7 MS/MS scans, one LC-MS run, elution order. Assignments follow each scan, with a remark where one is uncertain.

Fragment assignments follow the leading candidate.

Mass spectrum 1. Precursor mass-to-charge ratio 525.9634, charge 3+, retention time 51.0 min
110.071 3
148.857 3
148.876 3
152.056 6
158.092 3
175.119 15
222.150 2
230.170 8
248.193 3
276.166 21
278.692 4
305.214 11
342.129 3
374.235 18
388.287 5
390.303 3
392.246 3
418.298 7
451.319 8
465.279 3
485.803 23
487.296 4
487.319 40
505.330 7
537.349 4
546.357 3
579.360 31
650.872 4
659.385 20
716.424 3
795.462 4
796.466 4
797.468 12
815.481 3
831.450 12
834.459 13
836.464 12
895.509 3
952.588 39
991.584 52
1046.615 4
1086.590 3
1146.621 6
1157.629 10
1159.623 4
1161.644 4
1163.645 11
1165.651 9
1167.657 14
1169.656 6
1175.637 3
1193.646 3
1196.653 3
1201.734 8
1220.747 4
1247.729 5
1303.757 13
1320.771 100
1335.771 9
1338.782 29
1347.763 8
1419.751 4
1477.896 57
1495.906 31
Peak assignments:
- y1-NH3, 158.09
- y1, 175.12
- y2, 276.17
- whole tag, 305.21
- a1, 390.30
- b1, 418.30
- b2-H3PO4, 487.32
- b5-H3PO4++, 537.35
- y6, 991.58
Proposed peptide: (+304.21)-LS(+79.97)PGK(+304.21)ETR [near certain]

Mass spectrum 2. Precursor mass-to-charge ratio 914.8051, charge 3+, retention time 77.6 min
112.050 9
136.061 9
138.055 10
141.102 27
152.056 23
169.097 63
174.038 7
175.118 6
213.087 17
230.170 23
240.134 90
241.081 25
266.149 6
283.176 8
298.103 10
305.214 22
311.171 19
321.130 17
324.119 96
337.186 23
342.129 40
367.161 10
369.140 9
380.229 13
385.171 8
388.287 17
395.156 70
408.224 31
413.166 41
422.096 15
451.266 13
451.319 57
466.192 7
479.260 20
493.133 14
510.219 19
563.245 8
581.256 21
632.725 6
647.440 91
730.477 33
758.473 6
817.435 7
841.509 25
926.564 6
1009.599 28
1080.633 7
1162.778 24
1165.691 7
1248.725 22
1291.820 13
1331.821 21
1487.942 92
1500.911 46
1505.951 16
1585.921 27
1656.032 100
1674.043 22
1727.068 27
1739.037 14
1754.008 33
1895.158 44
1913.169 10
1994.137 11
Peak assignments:
- int(AP-CO), 141.10
- int(AP), 169.10
- int(APA), 240.13
- b2-H3PO4, 241.08
- int(PAP), 266.15
- whole tag, 305.21
- int(APAA), 311.17
- int(PAAP), 337.19
- b3-H3PO4, 342.13
- int(PAAPA), 408.22
- b4-H3PO4, 413.17
- b3-H2O, 422.10
- y1, 451.32
- int(PAAPAA), 479.26
- b4-H2O, 493.13
- b5-H3PO4, 510.22
- b6-H3PO4, 581.26
- y3, 647.44
- y4-H3PO4, 730.48
- int(PVEK(+304.21)), 758.47
- int(PAPVEK(+304.21)), 926.56
- y5-H3PO4, 1162.78
- y6-H3PO4, 1291.82
- y8-H3PO4, 1487.94
- y8, 1585.92
- y10-H3PO4, 1656.03
- y11-H3PO4, 1727.07
- y10, 1754.01
- y13-H3PO4, 1895.16
Proposed peptide: (+42.01)-S(+79.97)ETAPAAPAAPAPVEK(+304.21)T(+79.97)PVK(+304.21) [very likely]

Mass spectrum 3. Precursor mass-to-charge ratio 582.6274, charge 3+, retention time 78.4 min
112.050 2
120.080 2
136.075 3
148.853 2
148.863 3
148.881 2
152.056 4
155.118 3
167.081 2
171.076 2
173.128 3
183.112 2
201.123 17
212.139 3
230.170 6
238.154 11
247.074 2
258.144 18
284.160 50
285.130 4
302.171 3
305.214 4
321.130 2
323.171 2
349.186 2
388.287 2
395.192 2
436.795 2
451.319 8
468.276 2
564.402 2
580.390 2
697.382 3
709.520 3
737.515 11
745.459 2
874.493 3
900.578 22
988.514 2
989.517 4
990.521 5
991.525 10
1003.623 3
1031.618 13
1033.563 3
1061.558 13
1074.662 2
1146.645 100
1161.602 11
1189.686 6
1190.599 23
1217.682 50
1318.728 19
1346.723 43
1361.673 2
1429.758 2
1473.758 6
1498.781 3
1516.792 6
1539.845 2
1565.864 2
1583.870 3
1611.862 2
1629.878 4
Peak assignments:
- imm Y, 136.08
- y2-H3PO4, 201.12
- int(MD), 247.07
- y3-H3PO4, 302.17
- whole tag, 305.21
- a1, 709.52
- b1, 737.52
- b2, 900.58
- a3, 1003.62
- b3, 1031.62
- b4, 1146.65
- a5, 1189.69
- b5, 1217.68
- a6, 1318.73
- b6, 1346.72
- b7-H2O, 1429.76
- b8-H3PO4, 1516.79
Proposed peptide: (+304.21)-K(+304.21)YMDAETS(+79.97)L [very likely]

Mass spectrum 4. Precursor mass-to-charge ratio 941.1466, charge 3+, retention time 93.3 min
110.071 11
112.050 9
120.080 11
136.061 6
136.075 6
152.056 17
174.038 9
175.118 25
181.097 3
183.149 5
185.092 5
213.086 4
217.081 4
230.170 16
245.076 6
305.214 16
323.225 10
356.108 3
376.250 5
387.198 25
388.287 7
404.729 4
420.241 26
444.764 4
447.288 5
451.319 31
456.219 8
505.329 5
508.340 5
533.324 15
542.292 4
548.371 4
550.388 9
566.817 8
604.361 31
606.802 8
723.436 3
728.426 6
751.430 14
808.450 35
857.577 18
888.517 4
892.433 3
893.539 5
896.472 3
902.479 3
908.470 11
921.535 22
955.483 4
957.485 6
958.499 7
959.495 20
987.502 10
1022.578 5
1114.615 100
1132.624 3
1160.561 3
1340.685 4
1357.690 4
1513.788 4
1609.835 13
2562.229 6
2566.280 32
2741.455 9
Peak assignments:
- imm F, 120.08
- y1, 175.12
- int(DP-CO), 185.09
- int(DP), 213.09
- whole tag, 305.21
- y3, 387.20
- b1, 420.24
- y5-H3PO4++, 444.76
- y4-H3PO4, 456.22
- a2, 505.33
- b2, 533.32
- b3, 604.36
- y7++, 606.80
- a4, 723.44
- b4, 751.43
- b5, 808.45
- y5-H3PO4, 888.52
- a6, 893.54
- b6, 921.54
- y15-H3PO4++, 958.50
- b7, 1022.58
- y7-H3PO4, 1114.62
- y9-H3PO4, 1357.69
- y11-H3PO4, 1513.79
- b13, 1609.84
Proposed peptide: (+304.21)-DLAFGITTSGVQDPEK(+304.21)S(+79.97)PDR [near certain]

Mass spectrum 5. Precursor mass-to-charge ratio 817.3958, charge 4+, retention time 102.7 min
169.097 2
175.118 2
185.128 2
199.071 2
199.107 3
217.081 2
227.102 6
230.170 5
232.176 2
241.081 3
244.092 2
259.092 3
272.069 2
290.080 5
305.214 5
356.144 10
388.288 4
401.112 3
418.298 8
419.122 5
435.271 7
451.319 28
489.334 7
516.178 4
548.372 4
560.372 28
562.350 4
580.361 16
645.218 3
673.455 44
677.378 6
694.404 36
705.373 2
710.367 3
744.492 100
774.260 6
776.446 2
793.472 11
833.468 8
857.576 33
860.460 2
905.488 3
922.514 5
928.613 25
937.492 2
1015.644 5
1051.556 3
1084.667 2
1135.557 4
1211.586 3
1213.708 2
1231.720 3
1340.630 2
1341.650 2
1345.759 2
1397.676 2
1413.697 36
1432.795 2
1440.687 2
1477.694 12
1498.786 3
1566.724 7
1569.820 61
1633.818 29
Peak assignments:
- int(AL), 185.13
- int(SE-H2O), 199.07
- int(PE-CO), 199.11
- int(SE), 217.08
- int(PE), 227.10
- int(EE-H2O), 241.08
- int(EN), 244.09
- int(EE), 259.09
- int(EC(+57.02)-H2O), 272.07
- int(EC(+57.02)), 290.08
- whole tag, 305.21
- int(PEE), 356.14
- int(EEC(+57.02)-H2O), 401.11
- b1, 418.30
- int(EEC(+57.02)), 419.12
- y1, 451.32
- b2, 489.33
- int(PEEC(+57.02)), 516.18
- b3, 560.37
- y2-H2O, 562.35
- y2, 580.36
- int(PEEC(+57.02)E), 645.22
- b4, 673.46
- y3-NH3, 677.38
- y3, 694.40
- b5, 744.49
- int(PEEC(+57.02)EE), 774.26
- y4-NH3, 776.45
- y4, 793.47
- b6, 857.58
- y5-NH3, 905.49
- y5, 922.51
- b7, 928.61
- b8, 1015.64
- y6, 1051.56
- b9-H2O, 1084.67
- y7, 1211.59
- b10-H2O, 1213.71
- b10, 1231.72
- y8, 1340.63
- b11, 1345.76
- b12, 1432.80
- y10, 1566.72
Proposed peptide: (+304.21)-LAALALASSENSST(+79.97)PEEC(+57.02)EEVNEK(+304.21) [toss-up]; else (+304.21)-LAALALASSENSS(+79.97)TPEEC(+57.02)EEVNEK(+304.21) [long shot]; else (+304.21)-LAALALASSENS(+79.97)STPEEC(+57.02)EEVNEK(+304.21) [long shot]

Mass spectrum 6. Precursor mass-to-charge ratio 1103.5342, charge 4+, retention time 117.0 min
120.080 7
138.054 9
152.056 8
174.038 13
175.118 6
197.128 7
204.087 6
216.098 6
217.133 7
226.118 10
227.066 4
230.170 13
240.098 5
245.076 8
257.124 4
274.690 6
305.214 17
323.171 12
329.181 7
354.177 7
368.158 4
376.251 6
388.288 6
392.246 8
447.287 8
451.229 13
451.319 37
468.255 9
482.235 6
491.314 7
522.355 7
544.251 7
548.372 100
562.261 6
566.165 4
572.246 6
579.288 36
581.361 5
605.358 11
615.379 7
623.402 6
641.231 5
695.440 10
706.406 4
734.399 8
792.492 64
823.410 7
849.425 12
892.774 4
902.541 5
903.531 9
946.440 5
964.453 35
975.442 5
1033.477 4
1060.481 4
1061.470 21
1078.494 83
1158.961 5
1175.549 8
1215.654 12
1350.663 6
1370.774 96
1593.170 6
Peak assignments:
- imm F, 120.08
- int(SQ), 216.10
- int(QP), 226.12
- int(ED-H2O), 227.07
- int(ED), 245.08
- int(QQ), 257.12
- y2++, 274.69
- whole tag, 305.21
- int(QPP), 323.17
- int(ISQ), 329.18
- int(PQQ), 354.18
- b1, 392.25
- int(QPPQ), 451.23
- y1, 451.32
- int(PQQQ), 482.24
- b2, 491.31
- y2, 548.37
- int(PPS(+79.97)PI), 572.25
- int(PPQQQ), 579.29
- b3, 605.36
- y3, 695.44
- a4, 706.41
- b4, 734.40
- y4, 792.49
- b5, 849.43
- y5-NH3, 903.53
- b6-H2O, 946.44
- b6, 964.45
- b7-H2O, 1060.48
- b7-NH3, 1061.47
- b7, 1078.49
- b8, 1175.55
- y9, 1370.77
Proposed peptide: (+304.21)-SVNEDDNPPS(+79.97)PIGGDM(+15.99)MDSLISQLQPPQQQPFPK(+304.21) [toss-up]; else (+304.21)-SVNEDDNPPS(+79.97)PIGGDMM(+15.99)DSLISQLQPPQQQPFPK(+304.21) [toss-up]

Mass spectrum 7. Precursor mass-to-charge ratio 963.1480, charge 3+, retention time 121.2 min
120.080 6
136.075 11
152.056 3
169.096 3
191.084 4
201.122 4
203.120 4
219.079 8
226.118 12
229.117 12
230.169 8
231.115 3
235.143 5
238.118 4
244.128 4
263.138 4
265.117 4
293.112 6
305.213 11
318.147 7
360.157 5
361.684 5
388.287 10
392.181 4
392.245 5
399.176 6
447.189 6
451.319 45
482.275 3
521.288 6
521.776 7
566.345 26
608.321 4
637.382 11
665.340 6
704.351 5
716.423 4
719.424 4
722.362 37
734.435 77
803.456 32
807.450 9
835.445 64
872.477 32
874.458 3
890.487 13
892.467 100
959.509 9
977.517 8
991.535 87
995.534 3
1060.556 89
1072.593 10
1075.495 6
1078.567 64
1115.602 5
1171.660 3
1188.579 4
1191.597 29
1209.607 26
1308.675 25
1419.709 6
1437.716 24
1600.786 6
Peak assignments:
- imm Y, 136.08
- int(PA), 169.10
- int(SM-CO), 191.08
- int(LS), 201.12
- int(MV-CO), 203.12
- int(SM), 219.08
- int(GVS-H2O), 226.12
- int(VE), 229.12
- int(MV), 231.12
- int(YV-CO), 235.14
- int(GVS), 244.13
- int(YV), 263.14
- int(EY-CO), 265.12
- int(EY), 293.11
- whole tag, 305.21
- int(VSM), 318.15
- int(MVE), 360.16
- int(VEY), 392.18
- b1, 392.25
- int(SMVE), 447.19
- y1, 451.32
- b2, 521.29
- y2, 566.35
- b3, 608.32
- y3, 637.38
- b4, 665.34
- b5-H2O, 704.35
- y4-H2O, 716.42
- b5, 722.36
- y4, 734.44
- y5-H3PO4, 803.46
- a6, 807.45
- b6, 835.45
- b7-H2O, 874.46
- y6-H3PO4, 890.49
- b7, 892.47
- y7-H3PO4, 977.52
- b8, 991.54
- b9-H2O, 1060.56
- y7, 1075.50
- b9, 1078.57
- y8, 1188.58
- b10-H2O, 1191.60
- b10, 1209.61
- b11, 1308.68
- b12-H2O, 1419.71
- b12, 1437.72
- b13, 1600.79
Proposed peptide: (+304.21)-SESGGLGVSMVEYVLSSS(+79.97)PADK(+304.21) [near certain]

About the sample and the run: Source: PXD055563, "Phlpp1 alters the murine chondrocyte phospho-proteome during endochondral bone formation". The sample comes from Mus musculus. Experimental condition: material: chondrocytes; extract: phosphopeptide enriched (Fe-NTA); fraction: 01. Digest: trypsin. Mass spectrometer used: Orbitrap Fusion Lumos.